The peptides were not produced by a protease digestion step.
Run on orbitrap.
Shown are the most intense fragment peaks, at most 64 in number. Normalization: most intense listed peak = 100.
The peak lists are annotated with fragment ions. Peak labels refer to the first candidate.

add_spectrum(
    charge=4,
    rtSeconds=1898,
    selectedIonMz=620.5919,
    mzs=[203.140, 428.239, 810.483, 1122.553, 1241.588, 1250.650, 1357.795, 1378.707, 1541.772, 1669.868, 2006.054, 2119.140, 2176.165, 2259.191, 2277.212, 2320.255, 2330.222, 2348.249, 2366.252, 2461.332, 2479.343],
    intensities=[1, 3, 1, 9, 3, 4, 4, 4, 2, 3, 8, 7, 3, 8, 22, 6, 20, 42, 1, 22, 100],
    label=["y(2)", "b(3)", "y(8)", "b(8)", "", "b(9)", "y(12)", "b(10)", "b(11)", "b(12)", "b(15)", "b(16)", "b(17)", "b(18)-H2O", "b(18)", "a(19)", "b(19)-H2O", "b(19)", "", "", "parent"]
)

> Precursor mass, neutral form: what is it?
2478.338 Da, the result of (m/z minus 1.00728) times 4.

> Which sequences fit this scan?
RRDQKWHDKQYKKAHLGTAL
Reliability: 0.99
Alternatives: nothing close

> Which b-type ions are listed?
b3, b8, b9, b10, b11, b12, b15, b16, b17, b18 and b19.